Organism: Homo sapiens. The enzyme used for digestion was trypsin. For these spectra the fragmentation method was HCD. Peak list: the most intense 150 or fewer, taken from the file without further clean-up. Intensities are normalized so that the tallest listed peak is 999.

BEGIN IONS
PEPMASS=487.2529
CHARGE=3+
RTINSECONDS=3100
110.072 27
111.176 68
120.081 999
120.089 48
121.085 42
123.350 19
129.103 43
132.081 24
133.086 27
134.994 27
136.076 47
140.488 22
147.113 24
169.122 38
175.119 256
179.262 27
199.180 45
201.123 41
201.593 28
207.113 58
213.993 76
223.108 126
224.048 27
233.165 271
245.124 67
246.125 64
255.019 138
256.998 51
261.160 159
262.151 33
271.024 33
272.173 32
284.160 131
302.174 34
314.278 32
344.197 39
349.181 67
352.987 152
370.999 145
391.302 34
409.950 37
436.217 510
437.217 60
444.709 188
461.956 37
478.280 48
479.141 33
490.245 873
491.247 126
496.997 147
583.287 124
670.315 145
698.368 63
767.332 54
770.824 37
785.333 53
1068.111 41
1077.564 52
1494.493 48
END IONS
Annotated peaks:
* 120.081 = F immonium
* 121.085 = F immonium 13C
* 175.119 = y1
* 201.123 = int LS
* 233.165 = a2
* 245.124 = y2-NH3
* 261.160 = b2
* 262.151 = y2
* 349.181 = y3
* 436.217 = y4
* 437.217 = y4 13C
* 583.287 = y5
* 670.315 = y6
* 767.332 = y7-H2O
* 785.333 = y7
Call: FLSTLLDSFSSSR [high]
PTMs: none
Formula: C65H102N16O22
Precursor error: +1.0 ppm
Explained intensity: 46%
Bonds covered: 8 of 12
Source protein: E3 ubiquitin-protein ligase listerin (LTN1, O94822)
Location: 616-628